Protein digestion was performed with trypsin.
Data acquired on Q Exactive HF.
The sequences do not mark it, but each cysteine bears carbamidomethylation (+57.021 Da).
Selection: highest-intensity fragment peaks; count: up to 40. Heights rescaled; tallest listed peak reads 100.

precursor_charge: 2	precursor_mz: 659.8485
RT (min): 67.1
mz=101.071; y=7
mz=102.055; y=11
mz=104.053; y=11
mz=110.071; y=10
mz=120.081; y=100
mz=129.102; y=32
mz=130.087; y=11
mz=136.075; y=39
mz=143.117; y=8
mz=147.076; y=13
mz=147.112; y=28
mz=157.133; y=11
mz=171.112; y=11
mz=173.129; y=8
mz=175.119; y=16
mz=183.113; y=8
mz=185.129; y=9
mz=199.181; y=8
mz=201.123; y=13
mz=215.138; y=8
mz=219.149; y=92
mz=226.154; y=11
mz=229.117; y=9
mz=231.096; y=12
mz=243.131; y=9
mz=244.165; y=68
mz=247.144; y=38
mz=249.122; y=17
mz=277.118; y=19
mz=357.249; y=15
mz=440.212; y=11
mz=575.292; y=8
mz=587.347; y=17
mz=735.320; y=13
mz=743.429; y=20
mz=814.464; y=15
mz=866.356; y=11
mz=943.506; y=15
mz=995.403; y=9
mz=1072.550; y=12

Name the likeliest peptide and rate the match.
VFEEAGVTELPK [very high]

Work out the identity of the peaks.
102.06 imm(E)
120.08 imm(F)
129.10 y1-H2O
130.09 y1-NH3
147.11 y1
173.13 int(VT-CO)
183.11 int(VT-H2O)
201.12 int(VT)
215.14 int(EL-CO)
219.15 a2
226.15 y2-H2O
231.10 int(TE)
243.13 int(EL)
244.17 y2
247.14 b2
249.12 int(FE-CO)
277.12 int(FE)
357.25 y3
743.43 y7
814.46 y8
943.51 y9
1072.55 y10

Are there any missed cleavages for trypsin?
No missed cleavages.